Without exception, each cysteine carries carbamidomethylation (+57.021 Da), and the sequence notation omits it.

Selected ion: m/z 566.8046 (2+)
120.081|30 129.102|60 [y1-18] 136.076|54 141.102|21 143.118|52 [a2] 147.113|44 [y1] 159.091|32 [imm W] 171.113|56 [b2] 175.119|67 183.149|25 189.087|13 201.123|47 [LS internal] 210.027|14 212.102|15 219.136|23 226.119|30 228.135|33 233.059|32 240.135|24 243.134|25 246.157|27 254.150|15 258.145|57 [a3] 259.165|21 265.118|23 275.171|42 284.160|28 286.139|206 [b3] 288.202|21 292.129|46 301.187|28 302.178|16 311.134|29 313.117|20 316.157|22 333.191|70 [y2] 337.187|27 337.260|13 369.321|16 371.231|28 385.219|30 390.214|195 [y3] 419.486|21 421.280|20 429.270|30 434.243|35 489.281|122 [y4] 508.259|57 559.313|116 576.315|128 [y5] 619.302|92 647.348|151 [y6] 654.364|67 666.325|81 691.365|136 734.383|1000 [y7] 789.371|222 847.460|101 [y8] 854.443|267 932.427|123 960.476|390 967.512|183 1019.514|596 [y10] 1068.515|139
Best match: LGDLSASVGWK
Confidence: 99%
Formula: C51H81N13O16; Calculated monoisotopic mass: 1131.5924 Da; Precursor error: +2.0 ppm; Share of listed intensity explained: 51%; Bonds covered: 10 of 10; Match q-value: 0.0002; Protein: 60S ribosomal protein L13a (CHLRE_12g532550v5, A0A2K3D4X3); Species: Chlamydomonas reinhardtii; Precursor neutral mass: 1131.595 Da

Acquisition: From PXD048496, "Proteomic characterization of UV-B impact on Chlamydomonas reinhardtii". Species: Chlamydomonas reinhardtii. Protease for the digest: trypsin. Source instrument: Q Exactive HF.